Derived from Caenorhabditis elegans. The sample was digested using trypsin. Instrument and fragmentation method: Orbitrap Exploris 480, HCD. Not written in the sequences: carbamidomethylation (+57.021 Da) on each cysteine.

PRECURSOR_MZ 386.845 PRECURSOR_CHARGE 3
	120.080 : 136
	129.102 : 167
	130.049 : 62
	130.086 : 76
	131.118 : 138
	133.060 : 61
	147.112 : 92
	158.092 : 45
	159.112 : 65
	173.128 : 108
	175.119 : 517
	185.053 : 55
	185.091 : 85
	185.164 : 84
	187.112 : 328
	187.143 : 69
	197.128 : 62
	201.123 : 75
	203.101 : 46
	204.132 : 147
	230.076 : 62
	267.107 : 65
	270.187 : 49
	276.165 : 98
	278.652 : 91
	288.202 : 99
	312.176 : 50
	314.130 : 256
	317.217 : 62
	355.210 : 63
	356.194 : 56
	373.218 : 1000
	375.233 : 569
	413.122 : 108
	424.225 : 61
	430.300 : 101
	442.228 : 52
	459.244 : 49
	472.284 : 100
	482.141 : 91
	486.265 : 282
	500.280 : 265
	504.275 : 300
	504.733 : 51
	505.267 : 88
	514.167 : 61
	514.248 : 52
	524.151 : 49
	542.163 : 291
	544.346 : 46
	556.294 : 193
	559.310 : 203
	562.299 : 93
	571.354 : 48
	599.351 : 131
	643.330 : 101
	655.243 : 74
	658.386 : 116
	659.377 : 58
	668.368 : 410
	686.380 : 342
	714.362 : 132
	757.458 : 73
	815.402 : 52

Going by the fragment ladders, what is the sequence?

Precursor record: m/z 386.845 | charge 3+ | neutral mass 1157.513 Da.

y-ion series, C-terminus onward, starting at 19.018 (water plus a proton):
y1 175.119: +156.101 = R
y2 288.202: +113.083 = L/I
y3 375.233: +87.031 = S
y4 504.275: +129.042 = E
Interval from the last y ion to the full peptide (MH+): 654.25 = a gap that this step does not resolve

b ladder as read from the N-terminus, with a proton (1.007) as the base:
b(n) 413.122: +412.115 = a gap that this step does not resolve
b(n) 542.163: +129.041 = E
b(n) 655.243: +113.080 = L/I

Sequence with mass gaps: <gap 412.115>ELESLR. Read L as L or I.

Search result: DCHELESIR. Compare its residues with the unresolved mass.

Gap 412.115 -> DC(+57.02)H (412.117)
Peptide mass: 1157.514 Da (calculated).

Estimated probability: 0.99
Ion assignments: 175.119 y1; 288.202 y2; 375.233 y3; 504.275 y4; 442.228 y7++; 413.122 b3; 542.163 b4; 655.243 b5; 158.092 y1-NH3; 486.265 y4-H2O; 599.351 y5-H2O; 524.151 b4-H2O; 514.167 a4